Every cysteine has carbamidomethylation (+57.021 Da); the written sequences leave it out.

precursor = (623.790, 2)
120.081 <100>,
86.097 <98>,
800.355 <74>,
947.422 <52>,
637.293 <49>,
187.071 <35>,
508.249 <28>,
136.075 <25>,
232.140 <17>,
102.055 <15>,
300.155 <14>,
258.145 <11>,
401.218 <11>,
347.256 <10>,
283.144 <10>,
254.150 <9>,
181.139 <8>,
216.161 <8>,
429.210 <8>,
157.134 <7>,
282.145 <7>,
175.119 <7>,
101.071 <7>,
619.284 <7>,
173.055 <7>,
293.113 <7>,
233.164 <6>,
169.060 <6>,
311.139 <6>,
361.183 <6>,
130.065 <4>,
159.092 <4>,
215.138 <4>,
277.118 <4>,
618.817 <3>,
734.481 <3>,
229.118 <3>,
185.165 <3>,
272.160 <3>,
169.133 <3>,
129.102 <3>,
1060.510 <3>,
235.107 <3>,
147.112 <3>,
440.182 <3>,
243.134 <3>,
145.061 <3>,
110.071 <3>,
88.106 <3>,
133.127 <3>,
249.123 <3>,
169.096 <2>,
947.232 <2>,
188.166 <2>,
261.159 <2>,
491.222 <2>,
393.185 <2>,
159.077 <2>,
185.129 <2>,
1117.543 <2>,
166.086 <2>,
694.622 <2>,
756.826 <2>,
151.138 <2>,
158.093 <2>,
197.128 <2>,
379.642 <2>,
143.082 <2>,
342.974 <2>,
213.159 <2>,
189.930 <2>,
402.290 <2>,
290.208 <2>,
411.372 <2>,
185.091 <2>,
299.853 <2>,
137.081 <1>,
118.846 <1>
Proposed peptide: EGLFYEFEGR
Est. probability: 99%
PTMs: none; Formula: C58H79N13O18; Bonds covered: 8 of 9; Observed mass: 1245.565 Da; Order not shown by the fragments: E1-G2
Peak assignments:
y1: 175.119
y2: 232.140
y3: 361.183
y4: 508.249
y5: 637.293
y6: 800.355
y7: 947.422
y8: 1060.510
b2: 187.071
b3: 300.155
y1-NH3: 158.093
y4-NH3: 491.222
y5-H2O: 619.284
b2-H2O: 169.060
b3-H2O: 282.145
b4-H2O: 429.210
a1: 102.055
a2: 159.077
a3: 272.160
int LF-CO: 233.164
int EF-CO: 249.123
int LF: 261.159
int EF: 277.118
int FY-CO: 283.144
int YE: 293.113
int FY: 311.139
int FYE: 440.182
imm. L/I: 86.097
imm. F: 120.081
imm. Y: 136.075

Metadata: The sample was taken from Homo sapiens. Sample details: strain: HCA2-hTert; material: primary fibroblasts; genotype: wild type; treatment: heavy SILAC labeling (13C6 Arg, 13C6 Lys); time: 4 days of labeling; medium: SILAC MEM with 15% dialyzed FBS; setting: confluent quiescent culture; fraction: 3. Ions fragmented via HCD.